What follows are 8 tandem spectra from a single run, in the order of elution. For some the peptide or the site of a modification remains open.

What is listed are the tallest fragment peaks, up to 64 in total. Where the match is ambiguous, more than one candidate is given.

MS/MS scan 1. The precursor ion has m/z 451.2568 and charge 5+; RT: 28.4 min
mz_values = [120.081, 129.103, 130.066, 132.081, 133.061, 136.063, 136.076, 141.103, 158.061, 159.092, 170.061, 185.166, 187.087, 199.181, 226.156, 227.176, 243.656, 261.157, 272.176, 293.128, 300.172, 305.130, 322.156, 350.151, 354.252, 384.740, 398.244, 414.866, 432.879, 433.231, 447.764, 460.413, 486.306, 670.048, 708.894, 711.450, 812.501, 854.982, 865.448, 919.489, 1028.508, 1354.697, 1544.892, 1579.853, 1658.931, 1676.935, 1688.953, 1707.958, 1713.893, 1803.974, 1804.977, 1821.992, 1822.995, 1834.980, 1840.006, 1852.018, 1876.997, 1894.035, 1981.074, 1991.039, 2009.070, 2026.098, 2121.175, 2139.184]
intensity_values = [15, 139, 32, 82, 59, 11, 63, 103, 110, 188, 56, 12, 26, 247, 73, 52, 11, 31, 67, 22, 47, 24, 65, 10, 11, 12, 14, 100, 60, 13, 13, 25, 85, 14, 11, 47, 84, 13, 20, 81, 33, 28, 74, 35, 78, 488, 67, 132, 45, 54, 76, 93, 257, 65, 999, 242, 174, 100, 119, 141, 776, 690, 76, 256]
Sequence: LLWYSSKRKYDTPKPKKN - 99%
Share of listed intensity explained: 67%
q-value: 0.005
Assigned peaks: 133.061: y1, 261.157: y2, 486.306: y4, 243.656: y4^2+, 711.450: y6, 812.501: y7, 1676.935: y14, 1840.006: y15, 2026.098: y16, 2139.184: y17, 227.176: b2, 398.244: y7-17^2+, 1658.931: y14-18, 1821.992: y15-18, 1822.995: y15-17, 2009.070: y16-17, 2121.175: y17-18, 199.181: a2, 226.156: PK internal, 272.176: LW-28 internal, 300.172: LW internal, 322.156: WY-28 internal, 350.151: WY internal, 354.252: KPK internal, 136.076: imm(Y), 159.092: imm(W)

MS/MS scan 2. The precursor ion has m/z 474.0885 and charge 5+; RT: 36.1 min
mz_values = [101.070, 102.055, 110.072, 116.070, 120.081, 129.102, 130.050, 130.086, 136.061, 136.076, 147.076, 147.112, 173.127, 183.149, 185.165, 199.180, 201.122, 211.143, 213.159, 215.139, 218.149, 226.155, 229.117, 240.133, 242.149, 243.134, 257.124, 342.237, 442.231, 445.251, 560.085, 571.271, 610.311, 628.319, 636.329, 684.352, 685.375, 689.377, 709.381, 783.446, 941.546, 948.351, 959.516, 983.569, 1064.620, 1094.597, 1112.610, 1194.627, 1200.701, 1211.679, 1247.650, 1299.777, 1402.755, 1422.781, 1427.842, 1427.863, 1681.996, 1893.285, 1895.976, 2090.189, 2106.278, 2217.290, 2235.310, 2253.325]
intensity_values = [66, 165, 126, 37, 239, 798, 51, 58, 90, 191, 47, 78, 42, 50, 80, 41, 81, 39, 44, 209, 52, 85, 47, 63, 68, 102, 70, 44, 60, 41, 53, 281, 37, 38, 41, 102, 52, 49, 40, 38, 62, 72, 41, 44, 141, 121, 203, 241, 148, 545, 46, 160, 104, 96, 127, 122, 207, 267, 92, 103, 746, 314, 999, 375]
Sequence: IEEQKIVVKVLKAQAQSQKAK - 90%
Share of listed intensity explained: 46%
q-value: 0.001
Assigned peaks: 147.112: y1, 218.149: y2, 959.516: y9, 1200.701: y11, 1299.777: y12, 1427.863: y13, 2253.325: y20, 243.134: b2, 129.102: y1-18, 130.086: y1-17, 201.122: y2-17, 2106.278: y19-18, 2235.310: y20-18, 610.311: b5-18, 215.139: a2, 101.070: imm(Q), 102.055: imm(E)

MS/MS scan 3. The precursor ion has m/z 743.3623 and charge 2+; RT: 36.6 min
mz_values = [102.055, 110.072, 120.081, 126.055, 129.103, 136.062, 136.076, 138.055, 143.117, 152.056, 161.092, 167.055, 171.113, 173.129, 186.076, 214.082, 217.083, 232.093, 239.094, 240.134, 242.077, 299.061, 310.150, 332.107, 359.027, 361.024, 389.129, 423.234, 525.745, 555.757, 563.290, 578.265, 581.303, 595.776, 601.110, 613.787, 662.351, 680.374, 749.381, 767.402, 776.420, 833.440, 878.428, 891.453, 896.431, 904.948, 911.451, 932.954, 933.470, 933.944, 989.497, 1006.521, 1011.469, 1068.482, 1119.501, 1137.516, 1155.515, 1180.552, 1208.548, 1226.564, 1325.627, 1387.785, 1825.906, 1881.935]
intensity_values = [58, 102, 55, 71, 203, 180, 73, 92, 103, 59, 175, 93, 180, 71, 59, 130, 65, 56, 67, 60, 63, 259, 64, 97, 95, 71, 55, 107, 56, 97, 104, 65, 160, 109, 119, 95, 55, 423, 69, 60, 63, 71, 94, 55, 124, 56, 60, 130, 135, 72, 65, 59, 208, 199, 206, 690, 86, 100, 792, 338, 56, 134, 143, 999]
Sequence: TAHLSAVSEDGSAVAA - 99%
Share of listed intensity explained: 51%
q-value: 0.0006
Assigned peaks: 161.092: y2, 310.150: b3, 423.234: b4, 581.303: b6, 680.374: b7, 767.402: b8, 896.431: b9, 1011.469: b10, 1068.482: b11, 1155.515: b12, 578.265: b12^2+, 1226.564: b13, 613.787: b13^2+, 1325.627: b14, 563.290: b6-18, 662.351: b7-18, 749.381: b8-18, 878.428: b9-18, 525.745: b11-18^2+, 1137.516: b12-18, 1208.548: b13-18, 143.117: AV-28 internal, 171.113: AV internal, 217.083: SE internal, 332.107: SED internal, 389.129: SEDG internal, 102.055: imm(E), 110.072: imm(H)

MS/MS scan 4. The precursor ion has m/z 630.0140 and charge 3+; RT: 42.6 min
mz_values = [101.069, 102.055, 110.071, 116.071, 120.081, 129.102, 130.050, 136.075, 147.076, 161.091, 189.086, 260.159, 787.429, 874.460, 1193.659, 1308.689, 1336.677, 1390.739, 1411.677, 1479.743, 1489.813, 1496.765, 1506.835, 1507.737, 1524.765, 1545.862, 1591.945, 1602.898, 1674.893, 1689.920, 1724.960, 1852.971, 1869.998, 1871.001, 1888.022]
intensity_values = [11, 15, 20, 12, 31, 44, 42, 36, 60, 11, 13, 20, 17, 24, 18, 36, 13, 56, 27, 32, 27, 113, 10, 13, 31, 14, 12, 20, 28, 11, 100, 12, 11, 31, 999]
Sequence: GREFGNLARIRHVISY - 60%; else another sequence or form - 40%
Assigned peaks: 1545.862: y13, 1674.893: y14, 1506.835: b13, 1390.739: b12-17, 1489.813: b13-17, 1602.898: b14-17, 1689.920: b15-17, 1888.022: p, 102.055: imm(E), 110.071: imm(H), 120.081: imm(F), 136.075: imm(Y)

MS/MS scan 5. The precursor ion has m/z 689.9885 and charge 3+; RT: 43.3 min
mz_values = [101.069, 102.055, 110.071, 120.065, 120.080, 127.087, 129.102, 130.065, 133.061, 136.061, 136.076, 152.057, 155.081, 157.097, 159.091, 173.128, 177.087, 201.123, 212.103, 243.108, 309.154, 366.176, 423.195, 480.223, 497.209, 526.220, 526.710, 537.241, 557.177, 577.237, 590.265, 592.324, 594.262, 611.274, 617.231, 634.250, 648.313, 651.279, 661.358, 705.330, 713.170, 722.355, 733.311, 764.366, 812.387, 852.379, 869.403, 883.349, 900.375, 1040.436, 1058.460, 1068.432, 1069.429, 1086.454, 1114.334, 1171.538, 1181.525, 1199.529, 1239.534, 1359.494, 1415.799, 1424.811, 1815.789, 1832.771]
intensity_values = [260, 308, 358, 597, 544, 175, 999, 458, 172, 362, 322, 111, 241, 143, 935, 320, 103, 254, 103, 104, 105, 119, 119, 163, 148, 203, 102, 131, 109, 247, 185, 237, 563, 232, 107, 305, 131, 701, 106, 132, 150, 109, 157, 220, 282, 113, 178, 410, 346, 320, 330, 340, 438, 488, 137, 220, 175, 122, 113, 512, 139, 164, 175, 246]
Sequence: QNGKDQNDWIGPPNNNGVT - 90%
Share of listed intensity explained: 45%
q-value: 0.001
Assigned peaks: 120.065: y1, 812.387: y8, 869.403: y9, 243.108: b2, 900.375: b8, 1086.454: b9, 1199.529: b10, 102.055: y1-18, 201.123: y2-18, 852.379: y9-17, 526.220: b5-17, 883.349: b8-17, 1068.432: b9-18, 1069.429: b9-17, 1181.525: b10-18, 1239.534: b11-17, 1832.771: b17-17, 101.069: a1, 1058.460: a9, 1171.538: a10, 309.154: PPN internal, 366.176: GPPN internal, 423.195: PPNN internal, 497.209: PNNNG internal, 537.241: PPNNN internal, 594.262: PPNNNG internal, 159.091: imm(W)

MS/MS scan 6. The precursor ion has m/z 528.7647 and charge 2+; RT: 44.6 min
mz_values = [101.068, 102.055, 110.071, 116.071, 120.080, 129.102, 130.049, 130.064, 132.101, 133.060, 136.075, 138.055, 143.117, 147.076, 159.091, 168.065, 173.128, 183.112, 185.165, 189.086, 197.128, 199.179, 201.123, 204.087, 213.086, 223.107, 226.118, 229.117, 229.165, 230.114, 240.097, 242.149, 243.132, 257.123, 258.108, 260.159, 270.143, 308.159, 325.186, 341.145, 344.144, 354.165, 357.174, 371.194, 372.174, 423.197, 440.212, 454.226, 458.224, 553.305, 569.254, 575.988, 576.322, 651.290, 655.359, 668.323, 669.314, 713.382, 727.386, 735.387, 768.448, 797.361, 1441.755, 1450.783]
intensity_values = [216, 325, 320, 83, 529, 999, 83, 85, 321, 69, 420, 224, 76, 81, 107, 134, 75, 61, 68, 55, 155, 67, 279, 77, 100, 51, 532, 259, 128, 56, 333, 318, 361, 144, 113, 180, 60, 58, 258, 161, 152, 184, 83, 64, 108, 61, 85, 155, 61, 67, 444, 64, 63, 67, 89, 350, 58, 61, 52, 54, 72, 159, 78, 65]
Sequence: VEDPQVEQL - 99%
Share of listed intensity explained: 39%
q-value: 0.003
Assigned peaks: 132.101: y1, 260.159: y2, 713.382: y6, 229.117: b2, 344.144: b3, 569.254: b5, 668.323: b6, 797.361: b7, 242.149: y2-18, 243.132: y2-17, 371.194: y3-18, 372.174: y3-17, 651.290: b6-17, 201.123: a2, 325.186: PQV internal, 341.145: DPQ internal, 357.174: QVE internal, 440.212: DPQV internal, 454.226: PQVE internal, 102.055: imm(E)

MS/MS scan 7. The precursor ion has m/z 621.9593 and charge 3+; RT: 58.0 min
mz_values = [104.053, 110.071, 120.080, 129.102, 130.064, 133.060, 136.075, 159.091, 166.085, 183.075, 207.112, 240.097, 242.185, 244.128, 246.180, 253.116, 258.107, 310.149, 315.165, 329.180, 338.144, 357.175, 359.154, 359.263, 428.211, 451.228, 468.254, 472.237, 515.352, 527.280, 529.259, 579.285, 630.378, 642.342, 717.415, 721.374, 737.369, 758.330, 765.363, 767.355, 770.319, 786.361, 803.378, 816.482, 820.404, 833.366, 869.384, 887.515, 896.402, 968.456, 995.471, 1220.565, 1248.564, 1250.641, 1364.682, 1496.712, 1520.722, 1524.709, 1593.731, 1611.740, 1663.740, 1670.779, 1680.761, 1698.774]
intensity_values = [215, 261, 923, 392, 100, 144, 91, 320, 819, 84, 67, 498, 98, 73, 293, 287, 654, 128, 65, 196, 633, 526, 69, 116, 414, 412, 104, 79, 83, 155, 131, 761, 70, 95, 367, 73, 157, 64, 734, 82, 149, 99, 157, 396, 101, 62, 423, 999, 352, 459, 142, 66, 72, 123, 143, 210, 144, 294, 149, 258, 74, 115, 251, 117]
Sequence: (ac)-SAHLQWMVVRNC(cam)SSF - 99%
Share of listed intensity explained: 55%
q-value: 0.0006
Assigned peaks: 166.085: y1, 253.116: y2, 770.319: y6, 869.384: y7, 968.456: y8, 338.144: b3, 451.228: b4, 579.285: b5, 765.363: b6, 896.402: b7, 995.471: b8, 1250.641: b10, 1364.682: b11, 1524.709: b12, 1611.740: b13, 1698.774: b14, 183.075: b2-18, 1593.731: b13-18, 1680.761: b14-18, 310.149: a3, 737.369: a6, 1496.712: a12, 1670.779: a14, 104.053: imm(M), 110.071: imm(H), 120.080: imm(F), 159.091: imm(W)

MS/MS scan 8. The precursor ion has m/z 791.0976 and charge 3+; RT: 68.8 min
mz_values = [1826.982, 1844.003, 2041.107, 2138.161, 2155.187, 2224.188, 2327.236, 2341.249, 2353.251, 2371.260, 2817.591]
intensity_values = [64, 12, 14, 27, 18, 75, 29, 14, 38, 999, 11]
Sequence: (ac)-SSPTIPSRLYSLLFRRTSTF - 60%; else another sequence or form - 40%
Assigned peaks: 1844.003: y15, 2155.187: y18, 1826.982: y15-17, 2041.107: y17-17, 2138.161: y18-17, 2224.188: y19-18

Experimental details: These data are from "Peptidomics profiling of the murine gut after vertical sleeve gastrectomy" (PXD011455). The sample originates from Mus musculus. Protease treatment was omitted before the peptides were measured. Measurements were performed with Q Exactive as the instrument.